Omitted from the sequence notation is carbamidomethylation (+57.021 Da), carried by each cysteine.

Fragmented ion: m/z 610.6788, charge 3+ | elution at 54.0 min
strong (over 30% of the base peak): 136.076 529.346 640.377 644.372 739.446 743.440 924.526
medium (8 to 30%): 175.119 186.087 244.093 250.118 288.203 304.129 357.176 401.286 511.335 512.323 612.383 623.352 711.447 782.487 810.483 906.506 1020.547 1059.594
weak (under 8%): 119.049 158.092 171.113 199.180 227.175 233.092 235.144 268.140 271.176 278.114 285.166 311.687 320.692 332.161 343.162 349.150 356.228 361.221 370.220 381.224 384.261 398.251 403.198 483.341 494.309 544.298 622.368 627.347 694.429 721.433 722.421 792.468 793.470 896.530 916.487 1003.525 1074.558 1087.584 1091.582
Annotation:
m/z 136.076: immonium Y
m/z 158.092: y1-NH3
m/z 171.113: internal-VA
m/z 175.119: y1
m/z 186.087: internal-AN
m/z 199.180: internal-LL-CO
m/z 227.175: internal-LL
m/z 244.093: internal-DQ
m/z 250.118: internal-NY-CO
m/z 268.140: b2-NH3
m/z 271.176: y2-NH3
m/z 278.114: internal-NY
m/z 285.166: b2
m/z 288.203: y2
m/z 311.687: b5-H2O 2+
m/z 320.692: b5 2+
m/z 343.162: internal-VDQ
m/z 349.150: internal-ANY
m/z 357.176: internal-DQL
m/z 361.221: b6-H2O 2+
m/z 381.224: b3-NH3
m/z 384.261: y3-NH3
m/z 398.251: b3
m/z 401.286: y3
m/z 483.341: a4
m/z 494.309: b4-NH3
m/z 511.335: b4
m/z 512.323: y4-NH3
m/z 529.346: y4
m/z 544.298: b9 2+
m/z 612.383: a5
m/z 622.368: b5-H2O
m/z 623.352: b5-NH3
m/z 627.347: y5-NH3
m/z 640.377: b5
m/z 644.372: y5
m/z 711.447: a6
m/z 721.433: b6-H2O
m/z 722.421: b6-NH3
m/z 739.446: b6
m/z 743.440: y6
m/z 782.487: a7
m/z 792.468: b7-H2O
m/z 810.483: b7
m/z 896.530: a8
m/z 906.506: y7
m/z 924.526: b8
m/z 1003.525: y8-NH3
m/z 1020.547: y8
m/z 1059.594: a9
m/z 1074.558: y9-NH3
m/z 1087.584: b9
m/z 1091.582: y9
ID: QRLLEVANYVDQLLR
Estimated probability: 99%
Modified residues: none
Molecular formula: C81H136N24O24
Calculated mass: 1829.0159 Da
Intensity explained: 94%
Observed mass: 1829.015 Da

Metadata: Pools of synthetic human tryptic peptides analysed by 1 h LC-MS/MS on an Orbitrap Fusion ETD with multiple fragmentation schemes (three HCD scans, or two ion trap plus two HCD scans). Sample conditions: run type: standard. Method used for fragmentation: HCD. Material: synthetic peptides.